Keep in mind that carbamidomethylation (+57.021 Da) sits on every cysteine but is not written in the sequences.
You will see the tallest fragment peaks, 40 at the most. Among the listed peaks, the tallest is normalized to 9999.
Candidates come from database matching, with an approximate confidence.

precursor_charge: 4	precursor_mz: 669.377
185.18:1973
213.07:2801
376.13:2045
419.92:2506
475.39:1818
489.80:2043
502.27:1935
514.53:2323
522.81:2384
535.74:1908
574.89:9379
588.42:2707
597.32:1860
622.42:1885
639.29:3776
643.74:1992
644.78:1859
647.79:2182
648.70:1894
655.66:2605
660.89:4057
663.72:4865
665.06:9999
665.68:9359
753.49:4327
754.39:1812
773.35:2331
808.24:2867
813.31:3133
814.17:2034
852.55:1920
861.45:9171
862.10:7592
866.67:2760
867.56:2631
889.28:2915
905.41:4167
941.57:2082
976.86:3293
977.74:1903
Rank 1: VIRDVIGLSPDSIDFAGMSLIVTKK
Match probability: 0.99
Competing matches: -
PTMs: none; Calculated mass: 2673.4775 Da; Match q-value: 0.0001
Fragment ions: a2 or b3 2+ = 185.18, b2 = 213.07, y3 = 376.13, y4 = 475.39, y16 3+ = 574.89, y5 = 588.42, y12 2+ = 655.66, precursor-H2O 4+ = 665.06, b7 = 753.49, b7 isotope = 754.39, y15 2+ = 813.31, y16-H2O 2+ = 852.55, y16 2+ = 861.45, b8 = 866.67, y17 2+ = 905.41, y9 = 976.86, y9 isotope = 977.74

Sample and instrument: The analysed material came from Methylorubrum extorquens PA1. Conditions of this sample: strain: PA1; material: bacterial cells; setting: in planta (Arabidopsis thaliana phyllosphere). The protease here was trypsin. Instrument used: Orbitrap Fusion. Fragmentation used: HCD. Fragment masses are of low resolution, good to about 0.5 m/z.